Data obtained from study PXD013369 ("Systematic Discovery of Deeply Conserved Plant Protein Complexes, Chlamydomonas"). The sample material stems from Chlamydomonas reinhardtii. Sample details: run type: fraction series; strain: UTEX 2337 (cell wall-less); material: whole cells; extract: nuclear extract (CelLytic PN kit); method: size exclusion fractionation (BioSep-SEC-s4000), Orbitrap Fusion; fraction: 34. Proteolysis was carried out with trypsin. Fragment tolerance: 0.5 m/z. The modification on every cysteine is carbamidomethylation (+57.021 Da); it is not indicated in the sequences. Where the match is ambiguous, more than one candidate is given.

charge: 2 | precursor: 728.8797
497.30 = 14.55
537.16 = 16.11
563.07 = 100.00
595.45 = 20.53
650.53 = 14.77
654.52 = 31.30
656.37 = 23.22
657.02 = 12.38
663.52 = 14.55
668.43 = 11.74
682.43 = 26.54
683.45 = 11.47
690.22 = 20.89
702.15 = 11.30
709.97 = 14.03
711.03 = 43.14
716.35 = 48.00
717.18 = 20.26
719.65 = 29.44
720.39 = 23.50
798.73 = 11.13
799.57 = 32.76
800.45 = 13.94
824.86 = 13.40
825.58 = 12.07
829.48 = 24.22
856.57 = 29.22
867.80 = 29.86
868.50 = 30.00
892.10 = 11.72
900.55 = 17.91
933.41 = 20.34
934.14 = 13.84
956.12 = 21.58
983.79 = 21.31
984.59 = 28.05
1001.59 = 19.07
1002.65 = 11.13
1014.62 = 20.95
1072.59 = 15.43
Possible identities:
  EAALATAFGKPIHM (high, 99%)
Modifications: none
Elemental formula: C66H105N17O18S
Calculated monoisotopic mass: 1455.7544 Da
Precursor error: -6.6 ppm
Bonds covered: 7 of 13
Protein match: Dihydrolipoyl dehydrogenase (CHLRE_18g749847v5, A8J1T4)
Taxon: Chlamydomonas reinhardtii
Precursor neutral mass: 1455.745 Da
Labelled peaks:
497.30 = 14.55 y4
537.16 = 16.11 none
563.07 = 100.00 none
595.45 = 20.53 none
650.53 = 14.77 none
654.52 = 31.30 b13^2
656.37 = 23.22 none
657.02 = 12.38 none
663.52 = 14.55 none
668.43 = 11.74 none
682.43 = 26.54 y6
683.45 = 11.47 y6 isotope
690.22 = 20.89 none
702.15 = 11.30 none
709.97 = 14.03 none
711.03 = 43.14 none
716.35 = 48.00 none
717.18 = 20.26 none
719.65 = 29.44 none
720.39 = 23.50 none
798.73 = 11.13 none
799.57 = 32.76 none
800.45 = 13.94 none
824.86 = 13.40 none
825.58 = 12.07 none
829.48 = 24.22 y7
856.57 = 29.22 none
867.80 = 29.86 none
868.50 = 30.00 none
892.10 = 11.72 none
900.55 = 17.91 y8
933.41 = 20.34 none
934.14 = 13.84 none
956.12 = 21.58 none
983.79 = 21.31 none
984.59 = 28.05 y9-NH3
1001.59 = 19.07 y9
1002.65 = 11.13 y9 isotope
1014.62 = 20.95 none
1072.59 = 15.43 y10